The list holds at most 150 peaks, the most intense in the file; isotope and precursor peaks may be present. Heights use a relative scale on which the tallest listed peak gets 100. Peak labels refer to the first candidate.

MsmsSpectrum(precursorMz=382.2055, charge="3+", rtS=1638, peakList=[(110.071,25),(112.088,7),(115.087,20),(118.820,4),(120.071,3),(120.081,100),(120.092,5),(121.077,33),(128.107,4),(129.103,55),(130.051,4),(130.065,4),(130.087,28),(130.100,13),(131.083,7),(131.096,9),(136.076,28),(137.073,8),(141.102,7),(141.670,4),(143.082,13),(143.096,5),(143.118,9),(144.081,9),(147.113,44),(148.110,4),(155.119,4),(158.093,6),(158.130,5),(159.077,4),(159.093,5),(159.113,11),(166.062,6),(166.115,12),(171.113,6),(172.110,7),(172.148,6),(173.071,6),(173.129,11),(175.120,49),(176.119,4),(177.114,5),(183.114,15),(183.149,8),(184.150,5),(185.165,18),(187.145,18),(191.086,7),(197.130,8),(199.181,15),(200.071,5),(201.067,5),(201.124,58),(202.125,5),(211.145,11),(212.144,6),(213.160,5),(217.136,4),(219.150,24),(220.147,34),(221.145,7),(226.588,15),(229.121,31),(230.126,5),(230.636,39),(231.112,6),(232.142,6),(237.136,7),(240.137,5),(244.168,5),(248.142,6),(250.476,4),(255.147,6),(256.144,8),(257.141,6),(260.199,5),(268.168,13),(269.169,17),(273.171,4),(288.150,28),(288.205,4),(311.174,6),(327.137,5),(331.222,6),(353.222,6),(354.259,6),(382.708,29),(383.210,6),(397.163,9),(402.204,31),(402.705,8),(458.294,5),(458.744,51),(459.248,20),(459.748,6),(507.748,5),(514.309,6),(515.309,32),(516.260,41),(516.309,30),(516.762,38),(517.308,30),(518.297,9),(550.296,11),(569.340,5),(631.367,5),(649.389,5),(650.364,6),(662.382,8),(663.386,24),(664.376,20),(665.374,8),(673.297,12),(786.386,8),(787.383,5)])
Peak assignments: 112.088 [immonium R-17], 158.093 [y1-17], 166.115 [y2^2], 175.120 [y1], 201.124 [a2], 202.125 [a2 13C], 229.121 [b2], 230.126 [b2 13C], 230.636 [y3^2], 288.150 [y4^2], 331.222 [y2], 402.204 [y6^2], 402.705 [y6^2 13C], 458.744 [y7^2], 459.248 [y7^2 13C], 459.748 [y7^2 13C2], 507.748 [y8-17^2], 516.260 [y8^2], 516.762 [y8^2 13C], 673.297 [y5-17], 786.386 [y6-17], 787.383 [y6-17 13C]
Assignment: LDILDDERR
ID confidence: 0.99
Lower-ranked matches: none in contention
PTMs: none
Molecular formula: C47H81N15O18
Monoisotopic mass: 1143.5884 Da
Intensity explained: 30%
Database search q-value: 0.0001
Stretches of unproven order: L4-D5

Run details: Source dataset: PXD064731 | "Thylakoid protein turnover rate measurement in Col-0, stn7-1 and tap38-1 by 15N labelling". Biological source: Arabidopsis thaliana. Sample conditions: strain: Col-0; genotype: wild type; treatment: 15N metabolic labelling. Digestion: trypsin. Fragmentation: HCD; instrument: Orbitrap Exploris 240.